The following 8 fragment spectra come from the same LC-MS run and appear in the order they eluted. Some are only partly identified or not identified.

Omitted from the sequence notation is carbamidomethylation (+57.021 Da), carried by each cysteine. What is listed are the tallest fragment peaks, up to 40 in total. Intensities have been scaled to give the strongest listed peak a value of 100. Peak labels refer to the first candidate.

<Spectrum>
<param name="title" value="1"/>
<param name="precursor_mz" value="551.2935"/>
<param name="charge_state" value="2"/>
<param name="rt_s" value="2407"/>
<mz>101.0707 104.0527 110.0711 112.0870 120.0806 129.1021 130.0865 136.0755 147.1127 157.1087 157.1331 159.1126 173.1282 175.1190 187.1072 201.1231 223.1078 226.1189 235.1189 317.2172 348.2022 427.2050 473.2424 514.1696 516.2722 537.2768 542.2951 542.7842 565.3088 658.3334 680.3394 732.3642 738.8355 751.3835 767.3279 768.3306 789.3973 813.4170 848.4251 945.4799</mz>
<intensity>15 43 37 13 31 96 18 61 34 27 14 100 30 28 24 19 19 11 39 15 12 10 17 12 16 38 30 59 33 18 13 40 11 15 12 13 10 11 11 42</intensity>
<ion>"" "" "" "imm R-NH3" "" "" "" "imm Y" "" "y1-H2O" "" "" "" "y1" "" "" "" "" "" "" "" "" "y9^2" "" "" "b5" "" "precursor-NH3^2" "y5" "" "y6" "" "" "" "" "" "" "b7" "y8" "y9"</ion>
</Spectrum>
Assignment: RPPADYIGGR (prob. 0.99)
Precursor mass error: -0.2 ppm

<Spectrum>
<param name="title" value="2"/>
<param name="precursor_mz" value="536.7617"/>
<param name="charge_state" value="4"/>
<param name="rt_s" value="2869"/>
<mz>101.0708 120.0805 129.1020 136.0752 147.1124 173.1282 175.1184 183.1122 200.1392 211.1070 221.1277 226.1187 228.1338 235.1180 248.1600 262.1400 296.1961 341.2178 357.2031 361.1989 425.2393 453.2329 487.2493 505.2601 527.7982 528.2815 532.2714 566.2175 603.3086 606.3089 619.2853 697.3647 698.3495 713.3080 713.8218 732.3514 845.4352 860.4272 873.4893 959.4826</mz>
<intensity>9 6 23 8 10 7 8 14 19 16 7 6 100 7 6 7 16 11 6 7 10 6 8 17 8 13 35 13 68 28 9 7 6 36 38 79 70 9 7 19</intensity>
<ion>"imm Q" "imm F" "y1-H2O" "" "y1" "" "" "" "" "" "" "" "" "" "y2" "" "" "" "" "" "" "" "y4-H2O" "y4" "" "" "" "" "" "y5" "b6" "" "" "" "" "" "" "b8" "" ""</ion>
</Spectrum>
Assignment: GGNKFDLQPHESDITEQTK (prob. 0.90)
Precursor mass error: -0.2 ppm
Looks chimeric with: LNIEAGGGVDK (2+), giving 228.1338 = b2, 262.1400 = y2, 341.2178 = b3, 532.2714 = y6, 603.3086 = y7, 732.3514 = y8, 845.4352 = y9, 959.4826 = y10

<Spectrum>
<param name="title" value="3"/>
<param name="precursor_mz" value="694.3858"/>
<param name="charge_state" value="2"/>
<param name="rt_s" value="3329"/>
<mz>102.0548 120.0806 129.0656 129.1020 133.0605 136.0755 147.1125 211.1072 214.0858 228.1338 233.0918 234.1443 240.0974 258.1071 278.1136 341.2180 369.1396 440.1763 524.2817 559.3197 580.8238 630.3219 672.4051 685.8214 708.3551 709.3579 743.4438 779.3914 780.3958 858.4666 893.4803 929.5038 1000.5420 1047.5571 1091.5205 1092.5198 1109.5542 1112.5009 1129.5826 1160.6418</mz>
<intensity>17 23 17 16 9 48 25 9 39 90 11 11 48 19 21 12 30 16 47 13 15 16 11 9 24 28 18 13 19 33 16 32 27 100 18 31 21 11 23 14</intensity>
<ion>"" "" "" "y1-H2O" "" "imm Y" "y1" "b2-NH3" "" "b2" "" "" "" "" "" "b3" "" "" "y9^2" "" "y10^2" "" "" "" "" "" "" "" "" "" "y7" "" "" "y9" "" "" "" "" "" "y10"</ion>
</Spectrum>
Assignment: VQIPGYQDALRK (prob. 0.90)
Precursor mass error: -3.5 ppm
Looks chimeric with: EQEAADALNNAIK (2+), giving 258.1071 = b2, 559.3197 = y5, 672.4051 = y6, 743.4438 = y7, 858.4666 = y8, 929.5038 = y9, 1000.5420 = y10, 1129.5826 = y11

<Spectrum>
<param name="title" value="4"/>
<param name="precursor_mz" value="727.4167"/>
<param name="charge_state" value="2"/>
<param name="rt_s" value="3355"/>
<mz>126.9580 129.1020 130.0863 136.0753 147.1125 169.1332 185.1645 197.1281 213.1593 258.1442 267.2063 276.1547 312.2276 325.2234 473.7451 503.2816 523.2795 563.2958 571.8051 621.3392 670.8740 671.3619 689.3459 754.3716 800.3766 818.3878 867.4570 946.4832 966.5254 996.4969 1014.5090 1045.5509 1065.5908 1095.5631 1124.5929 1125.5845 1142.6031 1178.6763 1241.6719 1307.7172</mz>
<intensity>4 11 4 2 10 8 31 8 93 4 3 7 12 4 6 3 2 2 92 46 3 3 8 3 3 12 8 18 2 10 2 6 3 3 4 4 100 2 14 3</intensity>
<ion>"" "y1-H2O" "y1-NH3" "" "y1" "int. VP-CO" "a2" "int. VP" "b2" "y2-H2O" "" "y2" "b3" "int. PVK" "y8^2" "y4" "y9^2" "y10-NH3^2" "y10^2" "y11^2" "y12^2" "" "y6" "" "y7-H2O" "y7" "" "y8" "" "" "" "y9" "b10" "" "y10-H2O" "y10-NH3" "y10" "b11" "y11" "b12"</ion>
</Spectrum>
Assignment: IVVPVKEGENIEK (prob. 0.99)
Precursor mass error: +0.0 ppm

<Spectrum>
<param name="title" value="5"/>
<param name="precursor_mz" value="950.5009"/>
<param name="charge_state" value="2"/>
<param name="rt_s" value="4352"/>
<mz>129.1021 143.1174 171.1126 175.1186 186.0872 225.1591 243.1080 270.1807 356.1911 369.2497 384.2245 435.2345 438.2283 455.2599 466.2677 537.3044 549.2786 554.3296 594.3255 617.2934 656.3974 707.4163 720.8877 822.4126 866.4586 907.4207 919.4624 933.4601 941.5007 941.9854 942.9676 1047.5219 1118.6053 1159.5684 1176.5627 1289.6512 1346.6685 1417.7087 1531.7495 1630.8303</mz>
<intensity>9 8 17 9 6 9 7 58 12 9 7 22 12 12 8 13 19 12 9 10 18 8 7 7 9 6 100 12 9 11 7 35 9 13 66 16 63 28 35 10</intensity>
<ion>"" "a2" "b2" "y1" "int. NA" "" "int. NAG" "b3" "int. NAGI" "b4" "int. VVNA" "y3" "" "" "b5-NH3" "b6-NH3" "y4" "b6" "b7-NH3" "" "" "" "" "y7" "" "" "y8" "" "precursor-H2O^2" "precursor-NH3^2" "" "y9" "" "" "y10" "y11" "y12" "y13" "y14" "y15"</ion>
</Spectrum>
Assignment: GLVVNAGIEQPSSVNPYR (prob. 0.99)
Precursor mass error: +1.2 ppm

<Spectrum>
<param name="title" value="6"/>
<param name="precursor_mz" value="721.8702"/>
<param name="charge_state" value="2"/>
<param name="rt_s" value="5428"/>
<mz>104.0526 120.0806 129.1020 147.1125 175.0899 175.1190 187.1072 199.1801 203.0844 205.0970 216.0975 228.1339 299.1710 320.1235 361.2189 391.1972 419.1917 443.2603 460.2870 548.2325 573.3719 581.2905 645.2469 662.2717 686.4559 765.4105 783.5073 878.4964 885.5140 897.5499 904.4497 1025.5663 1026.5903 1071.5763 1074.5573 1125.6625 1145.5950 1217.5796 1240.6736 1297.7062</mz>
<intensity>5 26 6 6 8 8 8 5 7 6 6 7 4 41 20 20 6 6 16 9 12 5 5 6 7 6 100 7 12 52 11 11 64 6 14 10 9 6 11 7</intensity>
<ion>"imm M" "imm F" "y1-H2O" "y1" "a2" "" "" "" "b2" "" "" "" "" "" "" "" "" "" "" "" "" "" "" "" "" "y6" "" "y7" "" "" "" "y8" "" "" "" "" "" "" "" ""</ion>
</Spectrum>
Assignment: MASQFLNDLYLK (prob. 0.90)
Precursor mass error: -1.2 ppm
Looks chimeric with: AGVAAGIDIDAFAPR (2+), giving 175.1190 = y1, 228.1339 = b3, 299.1710 = b4, 904.4497 = y8, 1074.5573 = y10, 1145.5950 = y11

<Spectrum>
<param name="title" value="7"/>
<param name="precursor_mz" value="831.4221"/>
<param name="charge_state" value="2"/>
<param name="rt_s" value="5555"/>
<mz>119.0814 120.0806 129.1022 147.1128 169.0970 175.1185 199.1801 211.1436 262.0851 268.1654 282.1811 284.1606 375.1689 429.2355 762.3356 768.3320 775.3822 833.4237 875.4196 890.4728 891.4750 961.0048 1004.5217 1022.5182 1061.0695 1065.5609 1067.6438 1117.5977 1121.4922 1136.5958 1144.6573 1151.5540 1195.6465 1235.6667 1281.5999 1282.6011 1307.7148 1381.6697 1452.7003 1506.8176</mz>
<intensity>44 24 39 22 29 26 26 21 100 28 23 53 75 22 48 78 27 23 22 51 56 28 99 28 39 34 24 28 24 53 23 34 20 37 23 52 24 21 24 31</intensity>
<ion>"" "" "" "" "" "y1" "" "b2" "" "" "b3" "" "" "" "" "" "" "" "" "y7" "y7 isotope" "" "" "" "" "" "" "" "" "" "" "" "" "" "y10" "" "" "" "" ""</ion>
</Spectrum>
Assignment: IPAVMEMPYNEIVR (prob. 0.90)
Precursor mass error: -1.2 ppm

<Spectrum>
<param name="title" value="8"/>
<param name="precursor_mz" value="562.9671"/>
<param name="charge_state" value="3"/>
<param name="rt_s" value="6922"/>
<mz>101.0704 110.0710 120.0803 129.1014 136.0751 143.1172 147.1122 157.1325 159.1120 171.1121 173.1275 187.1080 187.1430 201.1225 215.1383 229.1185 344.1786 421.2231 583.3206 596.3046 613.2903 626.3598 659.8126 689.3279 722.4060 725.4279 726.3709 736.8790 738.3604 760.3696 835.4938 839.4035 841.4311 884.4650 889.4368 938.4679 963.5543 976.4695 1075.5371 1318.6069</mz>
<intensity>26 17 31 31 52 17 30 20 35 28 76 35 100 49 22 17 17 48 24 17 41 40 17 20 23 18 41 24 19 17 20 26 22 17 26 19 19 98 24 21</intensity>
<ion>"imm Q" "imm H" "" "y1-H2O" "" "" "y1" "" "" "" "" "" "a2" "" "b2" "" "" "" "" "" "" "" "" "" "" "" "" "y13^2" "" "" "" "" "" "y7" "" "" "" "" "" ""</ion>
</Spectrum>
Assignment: TISVASMIHDIQLMK (prob. 0.60)
Looks chimeric with: KGAALNAVQIAEYLVK (3+), giving 626.3598 = b7, 722.4060 = y6, 725.4279 = b8, 835.4938 = y7, 963.5543 = y8

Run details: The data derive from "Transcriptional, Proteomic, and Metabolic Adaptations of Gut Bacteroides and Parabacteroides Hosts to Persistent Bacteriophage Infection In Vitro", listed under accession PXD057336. Pellets and lyophilized supernatants were lysed in SDS/TEAB, reduced with DTT, alkylated with IAA and trypsin-digested on S-Trap columns. 1D nanoLC-MS/MS ran on a 75 cm C18 column with a 140 min gradient on an Orbitrap Exploris 480, top-15 DDA. Digestion protease: trypsin. Acquired on Orbitrap Exploris 480 with HCD.